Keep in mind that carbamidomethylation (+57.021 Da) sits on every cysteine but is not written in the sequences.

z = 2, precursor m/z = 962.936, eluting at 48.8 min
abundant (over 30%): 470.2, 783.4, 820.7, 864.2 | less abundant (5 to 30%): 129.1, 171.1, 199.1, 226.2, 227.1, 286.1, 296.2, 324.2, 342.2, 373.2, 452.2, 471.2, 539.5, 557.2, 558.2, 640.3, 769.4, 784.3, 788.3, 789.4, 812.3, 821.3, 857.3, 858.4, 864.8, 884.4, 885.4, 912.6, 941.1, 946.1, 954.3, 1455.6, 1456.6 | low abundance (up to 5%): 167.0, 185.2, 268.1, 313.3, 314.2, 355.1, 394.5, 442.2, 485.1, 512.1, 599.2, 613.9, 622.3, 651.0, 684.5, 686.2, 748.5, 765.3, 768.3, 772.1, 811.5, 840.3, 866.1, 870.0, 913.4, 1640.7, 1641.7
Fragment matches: 373.2 [y3+ +PEK], 470.2 [y4+ +P], 557.2 [y5+ +S], 686.2 [y6+ +E], 783.4 [y7+ +P], 820.7 [y14++], 864.2 [y15++ +S], 199.1 [b2+ +TP], 286.1 [b3+ +S], 640.3 [b6+ +PKE], 769.4 [b7+ +E], 884.4 [b8+ +D], 1455.6 [b13+], 129.1 [y1-H2O+], 452.2 [y4-H2O+], 765.3 [y7-H2O+], 268.1 [b3-H2O+], 622.3 [b6-H2O+], 171.1 [a2+], 912.6 [y16++ or y8+], 471.2 [y4+ isotope], 558.2 [y5+ isotope], 784.3 [y7+ isotope], 1456.6 [b13+ isotope]
Peptide: TPSPKEEDEEPESPPEK
Match probability: 0.99
Modified residues: none
Chemical formula: C81H125N19O35
Calculated mass: 1923.8585 Da
Bonds covered: 10 of 16
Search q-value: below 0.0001
Observed mass: 1923.857 Da

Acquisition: Digestion enzyme: trypsin. Fragmentation mode: HCD. Fragment tolerance: 0.5 m/z.